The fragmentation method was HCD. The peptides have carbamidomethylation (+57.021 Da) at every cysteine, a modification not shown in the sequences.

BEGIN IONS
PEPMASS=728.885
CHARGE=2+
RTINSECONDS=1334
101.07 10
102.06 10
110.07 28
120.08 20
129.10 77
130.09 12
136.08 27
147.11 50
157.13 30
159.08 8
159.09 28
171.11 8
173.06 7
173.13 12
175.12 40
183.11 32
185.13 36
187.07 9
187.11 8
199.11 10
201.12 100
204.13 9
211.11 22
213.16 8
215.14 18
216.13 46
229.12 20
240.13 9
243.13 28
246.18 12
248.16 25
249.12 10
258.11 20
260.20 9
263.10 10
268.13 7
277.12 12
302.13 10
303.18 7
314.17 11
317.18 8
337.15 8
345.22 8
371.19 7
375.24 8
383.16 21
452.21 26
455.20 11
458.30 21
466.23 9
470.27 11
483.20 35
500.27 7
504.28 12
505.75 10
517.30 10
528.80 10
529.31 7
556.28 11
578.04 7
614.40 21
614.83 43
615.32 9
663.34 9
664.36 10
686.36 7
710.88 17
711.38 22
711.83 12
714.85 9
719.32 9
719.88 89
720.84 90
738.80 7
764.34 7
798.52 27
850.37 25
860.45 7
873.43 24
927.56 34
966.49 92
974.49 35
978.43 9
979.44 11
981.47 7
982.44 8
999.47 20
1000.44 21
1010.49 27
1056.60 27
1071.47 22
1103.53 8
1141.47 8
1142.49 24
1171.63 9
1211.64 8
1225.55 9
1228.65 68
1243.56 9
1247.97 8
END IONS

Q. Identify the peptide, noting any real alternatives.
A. EVGDEEALRPLTK (very strong)

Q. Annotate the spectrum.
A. {"201.12": "a_2", "719.88": "prec-18^2", "129.10": "y_1-18", "1228.65": "y_11", "147.11": "y_1", "614.83": "y_11^2", "927.56": "y_8", "1056.60": "y_9", "798.52": "y_7", "248.16": "y_2", "211.11": "b_2-18", "614.40": "y_5", "458.30": "y_4", "383.16": "b_4-18", "229.12": "b_2", "999.47": "b_9", "130.09": "y_1-17", "314.17": "internal EAL", "470.27": "internal EALR", "528.80": "y_9^2", "102.06": "a_1", "664.36": "y_12^2", "1171.63": "y_10", "982.44": "b_9-17", "1211.64": "y_11-17", "268.13": "b_3-18", "981.47": "b_9-18"}

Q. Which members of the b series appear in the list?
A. b2 and b9.

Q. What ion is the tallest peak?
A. Peak m/z 201.12 -> a_2: the first 2 residues (EV), charge 1+, minus CO.

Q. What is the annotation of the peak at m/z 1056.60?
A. mz=1056.60; ion=y_9; description=the last 9 residues (EEALRPLTK), charge 1+